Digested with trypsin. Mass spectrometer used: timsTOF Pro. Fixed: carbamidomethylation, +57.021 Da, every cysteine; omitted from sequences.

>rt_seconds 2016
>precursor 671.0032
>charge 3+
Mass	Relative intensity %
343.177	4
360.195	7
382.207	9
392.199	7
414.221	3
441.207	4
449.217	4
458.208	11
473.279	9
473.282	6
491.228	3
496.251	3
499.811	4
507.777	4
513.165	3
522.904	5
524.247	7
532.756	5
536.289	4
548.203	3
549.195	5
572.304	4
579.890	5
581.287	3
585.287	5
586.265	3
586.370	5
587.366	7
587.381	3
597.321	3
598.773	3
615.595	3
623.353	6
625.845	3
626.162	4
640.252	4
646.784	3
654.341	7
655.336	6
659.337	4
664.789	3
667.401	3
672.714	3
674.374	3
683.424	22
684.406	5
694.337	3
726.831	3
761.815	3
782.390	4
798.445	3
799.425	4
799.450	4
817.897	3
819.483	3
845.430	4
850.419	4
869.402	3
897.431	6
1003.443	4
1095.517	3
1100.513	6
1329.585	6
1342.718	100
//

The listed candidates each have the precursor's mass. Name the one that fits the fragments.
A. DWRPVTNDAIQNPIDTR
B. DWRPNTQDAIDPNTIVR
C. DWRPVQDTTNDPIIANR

The answer is C. b and y ion matches: 2 for A, 3 for B and 11 for C.

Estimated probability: 0.99
Fragment ions:
- y3+, 360.20
- y4+, 473.28
- y5+, 586.37
- y6+, 683.42
- y7+, 798.45
- b3+, 458.21
- b5+, 654.34
- b6+, 782.39
- b7+, 897.43
- b7++, 449.22
- b11++, 664.79
- y3-NH3+, 343.18
- b8-NH3++, 491.23
- b10-NH3++, 598.77
- b14-NH3++, 817.90